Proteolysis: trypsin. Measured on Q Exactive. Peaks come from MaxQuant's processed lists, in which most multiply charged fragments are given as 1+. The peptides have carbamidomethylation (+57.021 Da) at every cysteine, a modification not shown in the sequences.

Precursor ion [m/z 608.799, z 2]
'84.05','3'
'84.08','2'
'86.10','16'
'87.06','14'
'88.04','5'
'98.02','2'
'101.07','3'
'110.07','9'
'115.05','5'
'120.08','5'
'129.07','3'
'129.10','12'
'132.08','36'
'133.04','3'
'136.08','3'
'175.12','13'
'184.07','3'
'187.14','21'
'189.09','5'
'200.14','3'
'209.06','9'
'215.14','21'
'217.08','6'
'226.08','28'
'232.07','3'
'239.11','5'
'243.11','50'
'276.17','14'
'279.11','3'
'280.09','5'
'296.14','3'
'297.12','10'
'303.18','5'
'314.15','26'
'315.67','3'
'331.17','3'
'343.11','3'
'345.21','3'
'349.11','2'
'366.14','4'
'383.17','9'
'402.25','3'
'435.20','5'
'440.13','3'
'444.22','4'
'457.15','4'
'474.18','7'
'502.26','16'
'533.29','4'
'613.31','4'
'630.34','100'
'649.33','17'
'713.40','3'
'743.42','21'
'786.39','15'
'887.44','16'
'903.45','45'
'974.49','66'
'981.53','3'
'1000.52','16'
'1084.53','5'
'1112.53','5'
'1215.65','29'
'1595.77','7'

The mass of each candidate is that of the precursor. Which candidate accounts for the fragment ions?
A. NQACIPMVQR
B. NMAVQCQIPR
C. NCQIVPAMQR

The answer is A.

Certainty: 0.99
Peak identities: 84.05 imm Q-NH3; 86.10 imm L/I; 87.06 a1; 101.07 imm Q; 133.04 imm C(cam); 175.12 y1; 226.08 b2-NH3; 232.07 internal-AC; 243.11 b2; 296.14 b3-H2O; 297.12 b3-NH3; 303.18 y2; 314.15 b3; 315.67 y5 2+; 402.25 y3; 457.15 b4-NH3; 474.18 b4; 533.29 y4; 613.31 y5-NH3; 630.34 y5; 743.42 y6; 903.45 y7; 974.49 y8